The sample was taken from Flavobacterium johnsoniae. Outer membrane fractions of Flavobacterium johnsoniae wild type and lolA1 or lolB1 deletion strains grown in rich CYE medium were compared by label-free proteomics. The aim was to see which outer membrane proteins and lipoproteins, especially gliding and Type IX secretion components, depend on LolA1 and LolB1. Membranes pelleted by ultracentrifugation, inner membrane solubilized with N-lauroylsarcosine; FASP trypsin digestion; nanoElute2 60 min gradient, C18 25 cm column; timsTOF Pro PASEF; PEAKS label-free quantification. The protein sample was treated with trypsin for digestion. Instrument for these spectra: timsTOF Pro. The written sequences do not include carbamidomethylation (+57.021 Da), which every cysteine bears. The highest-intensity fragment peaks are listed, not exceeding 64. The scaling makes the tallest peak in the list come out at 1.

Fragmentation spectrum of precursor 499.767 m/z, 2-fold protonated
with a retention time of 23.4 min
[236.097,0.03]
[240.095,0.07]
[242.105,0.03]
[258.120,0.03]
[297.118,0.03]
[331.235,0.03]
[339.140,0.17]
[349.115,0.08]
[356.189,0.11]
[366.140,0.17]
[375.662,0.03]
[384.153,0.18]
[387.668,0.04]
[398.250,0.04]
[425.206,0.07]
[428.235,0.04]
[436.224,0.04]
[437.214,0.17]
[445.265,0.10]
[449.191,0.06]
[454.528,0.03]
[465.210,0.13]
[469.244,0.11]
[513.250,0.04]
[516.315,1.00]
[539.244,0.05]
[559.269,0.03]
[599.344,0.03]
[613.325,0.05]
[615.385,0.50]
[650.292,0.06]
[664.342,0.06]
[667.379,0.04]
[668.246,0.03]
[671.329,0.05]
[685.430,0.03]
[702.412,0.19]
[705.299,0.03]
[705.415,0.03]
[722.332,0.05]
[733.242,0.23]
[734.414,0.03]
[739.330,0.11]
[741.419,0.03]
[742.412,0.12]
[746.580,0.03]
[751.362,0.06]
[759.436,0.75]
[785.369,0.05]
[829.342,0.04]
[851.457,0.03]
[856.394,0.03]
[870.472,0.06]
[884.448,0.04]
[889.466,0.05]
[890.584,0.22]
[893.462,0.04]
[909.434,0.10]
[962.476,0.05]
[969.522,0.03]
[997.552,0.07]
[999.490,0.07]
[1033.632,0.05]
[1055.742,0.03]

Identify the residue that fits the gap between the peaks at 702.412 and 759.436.
Difference 57.024, in line with glycine (G) (residue mass 57.021).

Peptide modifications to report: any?
Yes (cyclisation to pyroglutamate on the N-terminus).

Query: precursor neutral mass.
Computed: 997.519 Da. Method: (m/z − 1.00728) × 2.

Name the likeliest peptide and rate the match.
[Gln->pyro-Glu]-QQGSVANAIK, probability 0.99

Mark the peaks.
b2	240.10
b3	297.12
y3	331.24
b4-18	366.14
b4	384.15
b5-18	465.21
y5	516.32
y6	615.39
b7-18	650.29
y7	702.41
b8	739.33
y8-18	741.42
y8-17	742.41
y8	759.44
y9-17	870.47

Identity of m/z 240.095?
The annotation at m/z 240.095 is b2, which stands for the first 2 residues (QQ), charge 1+.

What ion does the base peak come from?
The ion y5 accounts for m/z 516.315: the last 5 residues (ANAIK), charge 1+.

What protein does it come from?
Outer membrane transport energization protein ExbB (SAMN05444388_11113, A0A1M5T6X2), residues 124 to 133 (not unique: other genes encoding it, 1).

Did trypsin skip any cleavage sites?
It has none.